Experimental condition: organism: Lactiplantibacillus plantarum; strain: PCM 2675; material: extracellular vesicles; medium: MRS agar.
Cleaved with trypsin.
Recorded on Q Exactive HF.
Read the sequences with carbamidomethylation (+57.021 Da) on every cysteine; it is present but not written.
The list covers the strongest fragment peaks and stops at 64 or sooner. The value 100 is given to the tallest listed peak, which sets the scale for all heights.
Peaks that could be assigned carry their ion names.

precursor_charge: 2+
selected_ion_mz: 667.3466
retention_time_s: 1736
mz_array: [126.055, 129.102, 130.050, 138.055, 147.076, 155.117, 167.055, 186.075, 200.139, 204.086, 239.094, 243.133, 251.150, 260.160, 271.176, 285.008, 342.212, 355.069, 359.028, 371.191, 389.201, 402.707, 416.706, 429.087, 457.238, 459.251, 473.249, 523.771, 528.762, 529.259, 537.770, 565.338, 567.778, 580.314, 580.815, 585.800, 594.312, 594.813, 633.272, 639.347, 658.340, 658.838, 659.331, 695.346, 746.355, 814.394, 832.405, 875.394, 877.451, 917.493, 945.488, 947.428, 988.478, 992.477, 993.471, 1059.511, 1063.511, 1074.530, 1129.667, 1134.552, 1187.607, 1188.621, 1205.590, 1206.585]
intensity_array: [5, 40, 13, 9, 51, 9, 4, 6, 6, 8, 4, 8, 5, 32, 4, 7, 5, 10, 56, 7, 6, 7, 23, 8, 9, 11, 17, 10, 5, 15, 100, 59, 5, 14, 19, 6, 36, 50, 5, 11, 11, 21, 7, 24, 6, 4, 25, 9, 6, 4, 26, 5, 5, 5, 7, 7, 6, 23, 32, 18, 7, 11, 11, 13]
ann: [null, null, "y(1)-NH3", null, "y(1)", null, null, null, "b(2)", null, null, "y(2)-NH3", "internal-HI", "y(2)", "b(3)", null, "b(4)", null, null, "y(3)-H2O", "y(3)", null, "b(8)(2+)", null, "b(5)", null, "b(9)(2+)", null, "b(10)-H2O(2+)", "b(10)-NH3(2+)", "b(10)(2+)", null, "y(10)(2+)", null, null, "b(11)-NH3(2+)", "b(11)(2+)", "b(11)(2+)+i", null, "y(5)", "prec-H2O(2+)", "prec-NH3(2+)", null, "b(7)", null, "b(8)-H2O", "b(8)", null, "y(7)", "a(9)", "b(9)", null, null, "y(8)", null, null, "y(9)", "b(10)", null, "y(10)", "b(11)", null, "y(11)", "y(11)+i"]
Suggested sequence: KAAADTHHIEIQ
Probability correct: 0.99
Alternative assignments: none close
PTMs: none
Elemental formula: C57H92N18O19
Explained intensity: 62%
Cleavages seen: 10 of 11
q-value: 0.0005
Residues the ladder does not order: T6-H7